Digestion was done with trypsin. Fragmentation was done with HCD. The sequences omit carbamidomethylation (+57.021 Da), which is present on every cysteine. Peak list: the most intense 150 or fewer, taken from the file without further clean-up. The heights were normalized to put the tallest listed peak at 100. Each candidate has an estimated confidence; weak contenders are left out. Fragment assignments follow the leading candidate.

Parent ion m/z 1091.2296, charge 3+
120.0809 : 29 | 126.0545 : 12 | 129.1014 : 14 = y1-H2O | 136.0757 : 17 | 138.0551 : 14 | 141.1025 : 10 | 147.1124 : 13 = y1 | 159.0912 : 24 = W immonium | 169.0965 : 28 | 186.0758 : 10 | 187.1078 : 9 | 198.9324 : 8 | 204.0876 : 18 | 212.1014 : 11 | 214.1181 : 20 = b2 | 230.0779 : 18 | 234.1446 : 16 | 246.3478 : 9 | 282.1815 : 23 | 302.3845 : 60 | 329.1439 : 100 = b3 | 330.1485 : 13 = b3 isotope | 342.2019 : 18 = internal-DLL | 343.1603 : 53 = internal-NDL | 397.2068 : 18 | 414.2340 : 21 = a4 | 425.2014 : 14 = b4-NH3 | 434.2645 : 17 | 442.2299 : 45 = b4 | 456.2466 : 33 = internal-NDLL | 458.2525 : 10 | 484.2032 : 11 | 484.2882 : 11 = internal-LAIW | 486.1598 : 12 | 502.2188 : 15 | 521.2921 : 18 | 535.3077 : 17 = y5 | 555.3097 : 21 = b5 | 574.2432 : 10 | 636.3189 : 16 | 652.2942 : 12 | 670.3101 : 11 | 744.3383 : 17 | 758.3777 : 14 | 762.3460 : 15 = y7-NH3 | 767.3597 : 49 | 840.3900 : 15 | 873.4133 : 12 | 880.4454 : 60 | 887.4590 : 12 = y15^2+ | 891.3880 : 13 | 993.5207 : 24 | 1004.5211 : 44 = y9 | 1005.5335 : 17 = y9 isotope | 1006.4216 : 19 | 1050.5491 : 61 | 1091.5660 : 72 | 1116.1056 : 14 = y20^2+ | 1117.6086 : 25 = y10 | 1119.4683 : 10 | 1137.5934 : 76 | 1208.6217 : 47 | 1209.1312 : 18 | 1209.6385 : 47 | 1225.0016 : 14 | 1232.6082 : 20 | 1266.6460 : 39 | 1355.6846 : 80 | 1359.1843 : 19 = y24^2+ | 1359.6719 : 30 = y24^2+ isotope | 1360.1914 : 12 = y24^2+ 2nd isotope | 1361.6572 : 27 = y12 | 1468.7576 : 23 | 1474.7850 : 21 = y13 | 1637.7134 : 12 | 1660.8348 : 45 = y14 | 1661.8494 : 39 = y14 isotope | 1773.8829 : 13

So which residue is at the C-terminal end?
The residue is lysine (K).

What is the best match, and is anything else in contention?
- VNDLLWNADSSVLAIWLEDLPKEDSSTLK: 0.99
Probably mixed in: TTTSEELEDMLESGNPAIFASGIIMDSSISK, 3+, precursor 1091.85. Ions: y2 234.1446, y4 434.2645, y5 521.2921, y6 636.3189, y7 767.3597, y8 880.4454, b8 891.3880, y9 993.5207, b9 1006.4216, y10 1050.5491, y12 1208.6217, y13 1355.6846, y14 1468.7576